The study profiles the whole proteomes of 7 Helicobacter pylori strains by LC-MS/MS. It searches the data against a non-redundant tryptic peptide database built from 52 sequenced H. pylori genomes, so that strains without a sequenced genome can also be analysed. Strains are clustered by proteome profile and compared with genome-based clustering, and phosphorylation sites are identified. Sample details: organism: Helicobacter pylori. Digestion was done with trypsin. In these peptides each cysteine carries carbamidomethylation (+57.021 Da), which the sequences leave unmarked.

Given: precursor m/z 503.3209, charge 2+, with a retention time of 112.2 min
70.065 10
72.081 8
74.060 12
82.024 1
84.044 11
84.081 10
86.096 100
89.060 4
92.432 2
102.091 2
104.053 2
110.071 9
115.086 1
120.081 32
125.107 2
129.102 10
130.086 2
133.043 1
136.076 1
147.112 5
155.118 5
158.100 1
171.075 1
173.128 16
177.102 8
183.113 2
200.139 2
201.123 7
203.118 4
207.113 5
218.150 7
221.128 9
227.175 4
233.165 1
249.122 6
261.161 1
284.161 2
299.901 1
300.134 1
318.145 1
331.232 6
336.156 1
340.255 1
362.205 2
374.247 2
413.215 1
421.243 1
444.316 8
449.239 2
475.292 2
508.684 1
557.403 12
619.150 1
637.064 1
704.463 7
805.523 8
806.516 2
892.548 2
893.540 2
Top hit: LSTFILLAK
Assignment confidence: confident, 99%
Not ruled out: nothing close
Modifications: none; Monoisotopic mass: 1004.6270 Da; Share of listed intensity explained: 75%; Cleavages seen: 8 of 8; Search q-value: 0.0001; Observed mass: 1004.627 Da; Order not fixed by the main ion series: none
Interpreted peaks: 74.060 = Imm-T, 84.081 = Imm-K-NH3, 86.096 = Imm-L/I, 120.081 = Imm-F, 129.102 = y1-H2O, 130.086 = y1-NH3, 147.112 = y1, 173.128 = a2, 183.113 = b2-H2O, 200.139 = y2-H2O, 201.123 = b2, 218.150 = y2, 221.128 = int. TF-CO, 227.175 = int. IL, 233.165 = int. FI-CO, 249.122 = int. TF, 261.161 = int. FI, 284.161 = b3-H2O, 318.145 = int. STF-H2O, 331.232 = y3, 336.156 = int. STF, 362.205 = int. TFI, 421.243 = a4, 444.316 = y4, 449.239 = b4, 475.292 = int. TFIL, 557.403 = y5, 704.463 = y6, 805.523 = y7, 892.548 = y8